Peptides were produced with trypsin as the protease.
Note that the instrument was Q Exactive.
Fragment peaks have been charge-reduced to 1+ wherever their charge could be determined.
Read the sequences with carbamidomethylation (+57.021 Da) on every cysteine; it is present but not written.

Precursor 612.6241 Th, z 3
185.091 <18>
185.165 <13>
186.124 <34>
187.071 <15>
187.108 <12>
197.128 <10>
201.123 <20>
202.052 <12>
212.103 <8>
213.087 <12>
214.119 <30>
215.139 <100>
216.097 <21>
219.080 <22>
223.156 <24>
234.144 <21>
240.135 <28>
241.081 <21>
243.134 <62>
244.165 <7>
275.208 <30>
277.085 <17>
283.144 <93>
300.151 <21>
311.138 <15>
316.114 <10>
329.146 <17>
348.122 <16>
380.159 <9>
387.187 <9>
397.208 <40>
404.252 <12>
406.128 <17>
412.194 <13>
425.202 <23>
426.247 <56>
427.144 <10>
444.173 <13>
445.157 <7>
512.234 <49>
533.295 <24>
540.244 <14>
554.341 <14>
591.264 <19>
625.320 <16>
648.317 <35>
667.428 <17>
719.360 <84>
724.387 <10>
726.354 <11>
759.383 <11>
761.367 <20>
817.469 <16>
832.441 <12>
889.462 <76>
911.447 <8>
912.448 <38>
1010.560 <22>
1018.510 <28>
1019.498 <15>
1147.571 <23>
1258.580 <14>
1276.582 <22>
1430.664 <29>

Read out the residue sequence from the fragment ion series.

Converting the precursor at m/z 612.6241 (3+) to neutral mass gives 1834.850 Da.

Here is the y series, read from the C-terminus and starting from water plus a proton (19.018):
y2 275.208: +256.190 = a gap consistent with K + K
y3 404.252: +129.044 = E
y4 533.295: +129.043 = E
y5 648.317: +115.022 = D
y6 719.360: +71.043 = A
y7 832.441: +113.081 = L/I
y8 889.462: +57.021 = G
y9 1018.510: +129.048 = E
y11 1276.582: +258.072 = a gap consistent with E + E
Last y -> MH+ (whole peptide): 559.28 = a gap that this step does not resolve

So far the sequence reads [559.28 Da][258.072 Da]EGLADEE[256.190 Da], with masses in place of the unread parts. L is written for L/I.

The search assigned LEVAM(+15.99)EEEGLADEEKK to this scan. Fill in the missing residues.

559.28 Da is LEVAM(+15.99), whose residues add up to 559.268.
258.072 Da is EE, whose residues add up to 258.085.
256.190 Da is KK, whose residues add up to 256.190.
Peptide mass: 1834.851 Da (calculated).

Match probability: 0.99
What each peak is: y2 = 275.208 | y3 = 404.252 | y4 = 533.295 | y5 = 648.317 | y6 = 719.360 | y7 = 832.441 | y8 = 889.462 | y9 = 1018.510 | y11 = 1276.582 | b2 = 243.134 | y11-H2O = 1258.580 | y13-CH4SO = 1430.664 | b6-CH4SO = 625.320 | a2 = 215.139 | EEG internal = 316.114 | AM(+15.99)E internal = 348.122 | EEK internal = 387.187 | M(+15.99)EE internal = 406.128 | EEEG internal = 445.157